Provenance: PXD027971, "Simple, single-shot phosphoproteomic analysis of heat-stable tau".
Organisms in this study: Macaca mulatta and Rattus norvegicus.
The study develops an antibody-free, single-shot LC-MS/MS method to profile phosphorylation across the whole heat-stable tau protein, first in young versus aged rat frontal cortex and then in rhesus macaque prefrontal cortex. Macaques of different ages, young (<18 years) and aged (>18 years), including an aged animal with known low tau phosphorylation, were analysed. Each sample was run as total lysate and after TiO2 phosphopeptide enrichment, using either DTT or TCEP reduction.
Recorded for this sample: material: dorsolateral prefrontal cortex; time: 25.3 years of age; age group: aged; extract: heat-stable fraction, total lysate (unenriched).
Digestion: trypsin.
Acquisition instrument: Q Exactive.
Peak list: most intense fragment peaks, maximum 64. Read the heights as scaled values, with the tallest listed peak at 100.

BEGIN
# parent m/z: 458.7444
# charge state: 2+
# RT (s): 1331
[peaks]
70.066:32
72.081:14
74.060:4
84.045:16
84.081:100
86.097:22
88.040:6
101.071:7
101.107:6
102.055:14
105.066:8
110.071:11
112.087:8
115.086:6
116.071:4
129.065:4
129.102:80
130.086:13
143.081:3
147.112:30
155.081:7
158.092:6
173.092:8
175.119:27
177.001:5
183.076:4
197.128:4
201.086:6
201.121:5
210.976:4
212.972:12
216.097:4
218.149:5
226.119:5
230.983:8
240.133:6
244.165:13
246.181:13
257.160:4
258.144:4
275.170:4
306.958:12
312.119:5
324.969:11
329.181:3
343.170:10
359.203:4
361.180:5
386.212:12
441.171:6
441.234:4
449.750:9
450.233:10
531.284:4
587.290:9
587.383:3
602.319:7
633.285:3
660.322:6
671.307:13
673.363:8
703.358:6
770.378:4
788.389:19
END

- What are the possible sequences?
  KDAAEQVR (confidence 90%); or KDRDASPK (confidence 5%)

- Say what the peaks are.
  175.119: y1 +R | 531.284: y4 +EQV | 602.319: y5 +A | 673.363: y6 +A | 788.389: y7 +D | 158.092: y1-NH3 | 257.160: y2-NH3 | 770.378: y7-H2O | 226.119: b2-H2O | 101.107: a1 | 450.233: precursor-NH3 2+ | 72.081: immonium V | 84.045: immonium E-H2O | 84.081: immonium K-NH3 | 88.040: immonium D | 101.071: immonium Q | 102.055: immonium E | 112.087: immonium R-NH3

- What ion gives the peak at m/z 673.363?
  What appears at m/z 673.363 is y6, namely the last 6 residues (AAEQVR), charge 1+.

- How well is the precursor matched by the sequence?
  From the calculated m/z, 458.7460, an error of -3.4 ppm follows.